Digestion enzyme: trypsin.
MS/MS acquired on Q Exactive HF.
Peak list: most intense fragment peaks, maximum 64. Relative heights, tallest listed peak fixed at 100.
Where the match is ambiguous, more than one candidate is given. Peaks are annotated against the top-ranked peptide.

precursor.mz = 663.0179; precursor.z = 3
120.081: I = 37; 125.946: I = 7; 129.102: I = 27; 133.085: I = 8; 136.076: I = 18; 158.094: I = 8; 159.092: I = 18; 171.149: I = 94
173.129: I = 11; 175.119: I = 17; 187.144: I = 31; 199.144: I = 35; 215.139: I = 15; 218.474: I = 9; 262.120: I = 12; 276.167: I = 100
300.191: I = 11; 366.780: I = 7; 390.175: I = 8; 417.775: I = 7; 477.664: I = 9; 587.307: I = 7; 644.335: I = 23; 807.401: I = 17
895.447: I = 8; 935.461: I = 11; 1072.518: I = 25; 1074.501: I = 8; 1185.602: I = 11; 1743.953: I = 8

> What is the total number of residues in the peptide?
17 residues in total.

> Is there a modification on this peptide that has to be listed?
No reportable modification.

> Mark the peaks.
y1 (175.119), y2 (276.167), y6 (644.335), y7 (807.401), y8 (935.461), y9 (1072.518), y10 (1185.602), b2 (199.144), b3 (300.191), y1-NH3 (158.094), a2 (171.149), TL-CO internal (187.144), TL internal (215.139), FN internal (262.120), FNQ internal (390.175), immonium F (120.081), immonium Y (136.076)

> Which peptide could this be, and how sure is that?
VVTLFNQLHQYGPVDTR
Chance of being right: 99%

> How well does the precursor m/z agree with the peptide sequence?
The calculated m/z comes out at 663.0180, for an error of -0.2 ppm.